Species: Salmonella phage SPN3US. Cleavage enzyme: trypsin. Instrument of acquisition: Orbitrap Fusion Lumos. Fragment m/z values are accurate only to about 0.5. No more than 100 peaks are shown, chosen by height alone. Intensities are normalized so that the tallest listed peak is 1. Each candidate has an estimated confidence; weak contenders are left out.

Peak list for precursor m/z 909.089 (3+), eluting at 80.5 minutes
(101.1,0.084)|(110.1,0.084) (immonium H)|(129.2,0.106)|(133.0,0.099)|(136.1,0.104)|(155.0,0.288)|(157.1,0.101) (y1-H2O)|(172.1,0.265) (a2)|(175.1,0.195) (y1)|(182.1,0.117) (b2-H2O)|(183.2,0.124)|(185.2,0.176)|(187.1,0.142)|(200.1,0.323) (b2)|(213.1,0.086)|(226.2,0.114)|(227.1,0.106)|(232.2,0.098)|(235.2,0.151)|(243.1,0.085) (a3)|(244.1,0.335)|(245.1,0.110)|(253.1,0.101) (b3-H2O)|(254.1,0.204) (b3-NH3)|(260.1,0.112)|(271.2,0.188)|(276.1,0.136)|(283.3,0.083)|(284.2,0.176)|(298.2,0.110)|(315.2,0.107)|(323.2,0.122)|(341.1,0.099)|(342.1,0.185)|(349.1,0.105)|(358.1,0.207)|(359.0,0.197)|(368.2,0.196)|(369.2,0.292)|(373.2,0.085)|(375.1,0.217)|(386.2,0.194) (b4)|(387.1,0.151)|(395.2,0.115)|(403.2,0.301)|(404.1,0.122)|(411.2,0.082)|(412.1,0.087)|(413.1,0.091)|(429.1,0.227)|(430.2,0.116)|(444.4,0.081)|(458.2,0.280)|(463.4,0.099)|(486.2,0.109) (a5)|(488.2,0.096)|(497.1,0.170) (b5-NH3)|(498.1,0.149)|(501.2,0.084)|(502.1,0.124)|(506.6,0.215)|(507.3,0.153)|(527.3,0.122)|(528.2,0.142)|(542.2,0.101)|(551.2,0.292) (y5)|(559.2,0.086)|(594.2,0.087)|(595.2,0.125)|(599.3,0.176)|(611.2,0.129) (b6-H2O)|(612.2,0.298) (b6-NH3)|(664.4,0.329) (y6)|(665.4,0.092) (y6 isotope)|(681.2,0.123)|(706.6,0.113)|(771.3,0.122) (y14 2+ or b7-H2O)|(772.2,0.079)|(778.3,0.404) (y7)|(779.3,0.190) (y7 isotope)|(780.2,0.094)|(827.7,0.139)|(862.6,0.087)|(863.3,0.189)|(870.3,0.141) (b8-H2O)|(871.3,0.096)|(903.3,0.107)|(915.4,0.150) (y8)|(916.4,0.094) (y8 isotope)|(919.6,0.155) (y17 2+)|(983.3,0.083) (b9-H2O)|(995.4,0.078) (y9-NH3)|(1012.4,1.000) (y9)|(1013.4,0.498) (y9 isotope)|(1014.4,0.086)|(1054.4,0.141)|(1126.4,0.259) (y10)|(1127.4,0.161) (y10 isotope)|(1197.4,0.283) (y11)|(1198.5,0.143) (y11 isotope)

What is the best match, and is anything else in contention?
QAADQDC(+57.02)VLALEDVANPHNLGGMMR, probability 99%

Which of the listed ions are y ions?
y1, y5, y6, y7, y8, y9, y10, y11 and y17.

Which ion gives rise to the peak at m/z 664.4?
The annotation at m/z 664.4 is y6, which stands for the last 6 residues (LGGMMR), charge 1+.

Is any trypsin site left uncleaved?
Missed cleavages: none.

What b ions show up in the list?
b2 and b4.